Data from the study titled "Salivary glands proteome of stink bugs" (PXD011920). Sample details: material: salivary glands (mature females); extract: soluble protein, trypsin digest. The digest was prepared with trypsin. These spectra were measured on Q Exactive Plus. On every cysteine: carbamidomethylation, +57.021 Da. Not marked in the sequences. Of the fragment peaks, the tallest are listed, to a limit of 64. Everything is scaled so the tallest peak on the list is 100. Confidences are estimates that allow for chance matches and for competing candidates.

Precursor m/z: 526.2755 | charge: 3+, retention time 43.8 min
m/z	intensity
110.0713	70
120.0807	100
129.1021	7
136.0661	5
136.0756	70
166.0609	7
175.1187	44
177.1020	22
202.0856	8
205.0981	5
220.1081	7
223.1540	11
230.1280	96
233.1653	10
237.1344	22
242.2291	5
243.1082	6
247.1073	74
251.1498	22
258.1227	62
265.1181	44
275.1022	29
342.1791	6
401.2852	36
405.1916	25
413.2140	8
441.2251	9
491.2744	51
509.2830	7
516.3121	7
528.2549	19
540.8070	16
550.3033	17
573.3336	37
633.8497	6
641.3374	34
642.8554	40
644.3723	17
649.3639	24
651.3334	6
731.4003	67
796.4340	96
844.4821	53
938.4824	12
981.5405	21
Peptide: EYGFVHLSAGDLLR
Probability correct: 0.99
Formula: C72H109N19O21
Monoisotopic mass: 1575.8045 Da
Mass error: +0.1 ppm
Bond coverage: 10 of 13
Measured neutral mass: 1575.805 Da
Order taken from the database: E1-Y2, G3-F4
Assignments:
120.0807  imm. F
136.0756  imm. Y
110.0713  imm. H
731.4003  y7
844.4821  y8
491.2744  y9++
175.1187  y1
265.1181  a2
642.8554  y12++
573.3336  y5
401.2852  y3
275.1022  b2-H2O
251.1498  HL internal
177.1020  GF-CO internal
237.1344  VH internal
981.5405  y9
644.3723  y6
540.8070  y10++
223.1540  HL-CO internal
441.2251  GFVH internal
516.3121  y4
633.8497  y12-H2O++
205.0981  GF internal